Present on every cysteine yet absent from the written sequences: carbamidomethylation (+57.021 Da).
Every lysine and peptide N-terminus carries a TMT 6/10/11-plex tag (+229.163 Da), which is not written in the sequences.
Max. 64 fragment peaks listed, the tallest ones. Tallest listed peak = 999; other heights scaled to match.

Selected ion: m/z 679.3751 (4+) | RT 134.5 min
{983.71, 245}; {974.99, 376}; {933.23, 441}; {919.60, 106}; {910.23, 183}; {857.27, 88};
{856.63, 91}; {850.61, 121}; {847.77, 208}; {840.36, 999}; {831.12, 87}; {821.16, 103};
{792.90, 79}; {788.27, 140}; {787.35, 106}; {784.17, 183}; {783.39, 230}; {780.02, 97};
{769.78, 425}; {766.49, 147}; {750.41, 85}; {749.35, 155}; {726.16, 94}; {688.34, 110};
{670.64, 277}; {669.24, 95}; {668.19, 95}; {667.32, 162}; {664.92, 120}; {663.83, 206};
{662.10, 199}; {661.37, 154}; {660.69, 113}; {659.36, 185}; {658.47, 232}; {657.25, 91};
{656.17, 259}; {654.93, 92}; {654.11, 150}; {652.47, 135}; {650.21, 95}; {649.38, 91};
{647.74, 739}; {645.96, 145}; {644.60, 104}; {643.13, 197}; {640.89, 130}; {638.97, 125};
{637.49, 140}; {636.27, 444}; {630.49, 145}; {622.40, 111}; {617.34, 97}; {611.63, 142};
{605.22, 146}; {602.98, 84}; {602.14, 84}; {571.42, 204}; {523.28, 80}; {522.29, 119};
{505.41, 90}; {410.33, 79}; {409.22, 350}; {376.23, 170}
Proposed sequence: GGWVYVLHPTPELWTLNLPHR (secure, 99%)
Monoisotopic mass: 2713.4696 Da; Share of listed intensity explained: 33%; Bonds covered: 9 of 20
Peak labels:
ion	m/z
b13^2	840.36
y5	636.27
b14^2	933.23
y3	409.22
b10^2	670.64
b15^2	983.71
b12^2	783.39
y6	749.35
y7	850.61
y4	522.29
y11^2	688.34
y13^2	787.35
y6 13C	750.41
y3 13C	410.33

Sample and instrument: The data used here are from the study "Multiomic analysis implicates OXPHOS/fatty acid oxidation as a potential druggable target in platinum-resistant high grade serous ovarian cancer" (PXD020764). The sample was sourced from Homo sapiens. Recorded for this sample: material: cells; health: high grade serous ovarian cancer; extract: acetyl-lysine peptide enrichment (acetylome); multiplexed conditions: cell line pairs (platinum-sensitive and resistant), carboplatin 8 h, 24 h or vehicle, plus bridge channel. Proteolysis: trypsin. The instrument in this experiment was Orbitrap Fusion; ions were fragmented by CID. Fragment masses are of low resolution, good to about 0.5 m/z.